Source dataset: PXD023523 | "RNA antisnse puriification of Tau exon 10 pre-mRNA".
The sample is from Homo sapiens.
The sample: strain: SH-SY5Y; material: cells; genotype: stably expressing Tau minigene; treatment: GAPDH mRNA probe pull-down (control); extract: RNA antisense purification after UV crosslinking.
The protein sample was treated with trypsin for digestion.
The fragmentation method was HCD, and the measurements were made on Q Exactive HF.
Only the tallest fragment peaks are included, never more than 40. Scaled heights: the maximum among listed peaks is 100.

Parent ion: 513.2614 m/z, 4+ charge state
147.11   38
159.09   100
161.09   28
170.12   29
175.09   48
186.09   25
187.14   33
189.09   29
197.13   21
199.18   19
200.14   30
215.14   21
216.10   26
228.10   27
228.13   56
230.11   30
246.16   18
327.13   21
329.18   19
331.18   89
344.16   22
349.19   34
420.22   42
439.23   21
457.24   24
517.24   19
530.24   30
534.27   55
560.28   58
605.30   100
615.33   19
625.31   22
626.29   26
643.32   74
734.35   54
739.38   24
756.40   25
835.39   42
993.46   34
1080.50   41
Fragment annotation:
- 147.11: y1 +K
- 349.19: y2 +W(+15.99)
- 420.22: y3 +A
- 534.27: y4 +N
- 605.30: y5 +A
- 734.35: y6 +E
- 835.39: y7 +T
- 993.46: y9 +GT
- 1080.50: y10 +S
- 228.13: b2 +IN
- 329.18: b3 +T
- 457.24: b4 +Q
- 643.32: b5 +W
- 756.40: b6 +L
- 331.18: y2-H2O
- 517.24: y4-NH3
- 439.23: b4-H2O
- 625.31: b5-H2O
- 626.29: b5-NH3
- 739.38: b6-NH3
- 615.33: a5
- 161.09: TS-CO internal
- 186.09: AN internal
- 187.14: LT-CO internal
- 189.09: TS internal
- 197.13: LT-H2O internal
- 215.14: LT internal
- 216.10: NT internal
- 230.11: TQ internal
- 344.16: NTQ internal
- 530.24: NTQW internal
- 159.09: W immonium
Leading candidate: INTQWLLTSGTTEANAW(+15.99)K, very likely
Calculated mass: 2049.0167 Da; Precursor mass error: -0.1 ppm; Protein's organism: Streptomyces avidinii; Measured neutral mass: 2049.016 Da; Order not shown by the fragments: I1-N2, L7-T8, G10-T11